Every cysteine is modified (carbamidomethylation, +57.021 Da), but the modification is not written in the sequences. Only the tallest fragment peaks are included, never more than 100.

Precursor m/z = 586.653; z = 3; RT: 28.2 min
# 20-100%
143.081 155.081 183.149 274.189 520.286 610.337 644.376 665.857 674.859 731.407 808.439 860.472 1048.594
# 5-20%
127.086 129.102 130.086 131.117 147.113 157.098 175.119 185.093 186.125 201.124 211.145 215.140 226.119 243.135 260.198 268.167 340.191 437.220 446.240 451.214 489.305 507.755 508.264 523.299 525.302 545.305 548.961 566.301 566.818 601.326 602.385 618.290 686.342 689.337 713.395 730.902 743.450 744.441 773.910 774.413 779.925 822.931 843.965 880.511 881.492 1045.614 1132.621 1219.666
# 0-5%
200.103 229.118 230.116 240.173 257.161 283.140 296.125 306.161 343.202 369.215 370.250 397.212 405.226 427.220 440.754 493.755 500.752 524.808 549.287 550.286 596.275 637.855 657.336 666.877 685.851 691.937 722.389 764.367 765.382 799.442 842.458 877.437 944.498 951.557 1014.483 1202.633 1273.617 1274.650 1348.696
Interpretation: AAGPLESSGKEEITQLK (0.99)
PTMs: none
Calculated monoisotopic mass: 1756.9207 Da
Intensity explained: 45%
From protein: Ribosome-binding protein 1 (Rrbp1, Q99PL5)
Taxon: Mus musculus
Measured neutral mass: 1756.937 Da
Peak identities:
| m/z | ion |
|---|---|
| 731.407 | y13++ |
| 808.439 | y15++ |
| 674.859 | y12++ |
| 610.337 | y11++ |
| 665.857 | y12-H2O++ |
| 520.286 | y14+++ |
| 860.472 | y7 |
| 143.081 | b2 |
| 489.305 | y4 |
| 129.102 | y1-H2O |
| 779.925 | y14++ |
| 147.113 | y1 |
| 260.198 | y2 |
| 1219.666 | y11 |
| 226.119 | int(AGP) |
| 602.385 | y5 |
| 1132.621 | y10 |
| 268.167 | int(GPL) |
| 566.818 | y10++ |
| 843.965 | y16++ |
| 601.326 | y11-H2O++ |
| 523.299 | y9++ |
| 130.086 | y1-NH3 |
| 340.191 | int(PLE) |
| 200.103 | b3 |
| 397.212 | int(GPLE) |
| 343.202 | int(ITQ) |
| 1202.633 | y11-NH3 |
| 427.220 | int(PLES) |
| 370.250 | y3-H2O |
| 842.458 | y7-H2O |
| 1348.696 | y12 |
| 722.389 | y13-H2O++ |
| 685.851 | b14++ |

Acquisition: The sample was taken from Mus musculus. The sample was digested using trypsin. Peptide fragmentation: HCD.